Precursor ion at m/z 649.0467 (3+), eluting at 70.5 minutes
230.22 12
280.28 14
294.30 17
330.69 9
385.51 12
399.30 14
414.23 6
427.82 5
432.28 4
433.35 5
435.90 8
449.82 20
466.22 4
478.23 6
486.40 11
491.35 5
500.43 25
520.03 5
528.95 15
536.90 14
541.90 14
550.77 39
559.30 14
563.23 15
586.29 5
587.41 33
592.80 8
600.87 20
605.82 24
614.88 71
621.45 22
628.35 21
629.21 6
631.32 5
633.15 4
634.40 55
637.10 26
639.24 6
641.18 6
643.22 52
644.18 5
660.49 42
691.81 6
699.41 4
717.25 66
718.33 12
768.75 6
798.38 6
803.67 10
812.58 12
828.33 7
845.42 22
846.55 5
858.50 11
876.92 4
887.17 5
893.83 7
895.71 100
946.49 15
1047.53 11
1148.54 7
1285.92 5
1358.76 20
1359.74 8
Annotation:
  466.22 y4
  563.23 y5
  660.49 y6
  330.69 y6^2+
  717.25 y7
  845.42 y8
  946.49 y9
  1047.53 y10
  1148.54 y11
  631.32 y12^2+
  1358.76 y13
  587.41 b1
  294.30 b1^2+
  399.30 b3^2+
  449.82 b4^2+
  500.43 b5^2+
  550.77 b6^2+
  614.88 b7^2+
  1285.92 b8
  691.81 b9^2+
  812.58 b12^2+
  699.41 y7-18
  414.23 y8-18^2+
  605.82 b7-18^2+
  634.40 b8-18^2+
  803.67 b12-18^2+
  559.30 a1
  718.33 y7 iso1
  846.55 y8 iso1
  1359.74 y13 iso1
Proposed peptide: [+229.1629]-K[+229.1629]PLTTTQGPPGSFR (confidence 0.99)
Elemental formula: C82[13C]8H147N21[15N]2O24; Backbone bonds with an ion: 11 of 13; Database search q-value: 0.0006

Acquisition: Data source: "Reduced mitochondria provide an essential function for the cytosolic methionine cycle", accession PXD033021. Sample origin: Paratrimastix pyriformis. Recorded for this sample: material: cells; tmt channels: differential centrifugation subcellular fractions (LOPIT). Digestion of the proteins employed trypsin. For these measurements the instrument was Orbitrap Fusion and fragmentation was done by CID. Fragments were measured at unit resolution, so match them within 0.5 m/z.